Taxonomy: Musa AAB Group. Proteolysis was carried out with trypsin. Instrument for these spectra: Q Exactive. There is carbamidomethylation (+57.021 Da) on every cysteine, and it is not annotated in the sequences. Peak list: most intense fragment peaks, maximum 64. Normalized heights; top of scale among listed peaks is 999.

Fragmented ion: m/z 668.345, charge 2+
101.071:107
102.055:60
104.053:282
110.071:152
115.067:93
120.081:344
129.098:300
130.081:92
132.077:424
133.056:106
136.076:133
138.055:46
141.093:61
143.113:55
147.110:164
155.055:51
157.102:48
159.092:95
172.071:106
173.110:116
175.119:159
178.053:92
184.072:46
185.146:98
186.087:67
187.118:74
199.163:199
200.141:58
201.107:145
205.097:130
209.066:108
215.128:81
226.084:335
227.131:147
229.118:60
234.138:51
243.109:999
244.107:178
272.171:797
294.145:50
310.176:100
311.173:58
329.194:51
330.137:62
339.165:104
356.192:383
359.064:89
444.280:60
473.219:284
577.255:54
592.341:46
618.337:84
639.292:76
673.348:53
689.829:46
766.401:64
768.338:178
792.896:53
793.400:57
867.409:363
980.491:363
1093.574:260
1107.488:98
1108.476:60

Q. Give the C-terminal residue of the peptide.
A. Lysine, K.

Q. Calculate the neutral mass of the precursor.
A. M = (m/z − 1.00728) × 2 = 1334.675 Da.

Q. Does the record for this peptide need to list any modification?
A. No.

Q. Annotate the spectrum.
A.
ion	m/z
Q immonium	101.07
E immonium	102.06
Y immonium	136.08
y1	147.11
b2-17	226.08
b2	243.11
y2	310.18
b3-17	339.17
b3	356.19
y5	639.29
y6	768.34
y7	867.41
y8	980.49
y9	1093.57

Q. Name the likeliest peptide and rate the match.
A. NQIIVEAEEYK [99%]

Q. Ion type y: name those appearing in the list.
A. y1, y2, y5, y6, y7, y8 and y9.

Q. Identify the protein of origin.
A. Clathrin light chain (GSMUA_242800.1, A0A804KN51, Musa acuminata), residues 162 to 172; the same sequence is also encoded elsewhere (other genes: 1).

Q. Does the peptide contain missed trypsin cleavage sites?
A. Missed sites: 0.